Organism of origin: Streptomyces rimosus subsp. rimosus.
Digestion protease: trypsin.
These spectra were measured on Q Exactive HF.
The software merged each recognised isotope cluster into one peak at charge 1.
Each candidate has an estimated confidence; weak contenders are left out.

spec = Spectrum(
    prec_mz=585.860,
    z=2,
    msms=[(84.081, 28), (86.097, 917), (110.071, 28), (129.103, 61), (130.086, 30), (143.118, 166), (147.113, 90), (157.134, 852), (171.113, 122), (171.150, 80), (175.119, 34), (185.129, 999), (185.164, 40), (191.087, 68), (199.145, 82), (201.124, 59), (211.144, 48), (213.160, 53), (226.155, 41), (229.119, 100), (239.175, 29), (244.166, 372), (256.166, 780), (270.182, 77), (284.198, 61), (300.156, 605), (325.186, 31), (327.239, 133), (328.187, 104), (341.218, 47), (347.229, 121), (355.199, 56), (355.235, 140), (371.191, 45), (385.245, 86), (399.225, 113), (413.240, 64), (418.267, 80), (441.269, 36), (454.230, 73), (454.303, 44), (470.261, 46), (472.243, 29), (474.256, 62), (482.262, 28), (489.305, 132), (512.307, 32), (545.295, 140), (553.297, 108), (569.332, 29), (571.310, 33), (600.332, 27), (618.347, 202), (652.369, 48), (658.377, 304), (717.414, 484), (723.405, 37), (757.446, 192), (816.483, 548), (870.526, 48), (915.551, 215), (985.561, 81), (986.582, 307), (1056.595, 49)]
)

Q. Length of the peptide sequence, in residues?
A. Residues: 12.

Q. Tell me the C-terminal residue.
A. Lysine, written K.

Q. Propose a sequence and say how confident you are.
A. ALAVVVEAATVK
Certainty: high

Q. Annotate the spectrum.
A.
84.081 Imm-K-NH3
86.097 Imm-L/I
129.103 y1-H2O
130.086 y1-NH3
143.118 internal AV-CO
147.113 y1
157.134 a2
171.113 internal AV
171.150 internal VV-CO
185.129 b2
199.145 internal VV
201.124 internal TV
229.119 internal VE
256.166 b3
270.182 internal AVV
284.198 internal LAV
300.156 internal VEA
327.239 a4
328.187 internal VVE
347.229 y3
355.235 b4
371.191 internal VEAA
399.225 internal VVEA
418.267 y4
454.303 b5
489.305 y5
600.332 y6-H2O
618.347 y6
717.414 y7
816.483 y8
915.551 y9
986.582 y10

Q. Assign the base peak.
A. The peak at m/z 185.129 is the ion b2, which here means the first 2 residues (AL), charge 1+.

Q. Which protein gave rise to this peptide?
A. Trigger factor (tig, A0ABY3ZBJ6), residues 414 to 425.

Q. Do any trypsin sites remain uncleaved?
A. Count: 0.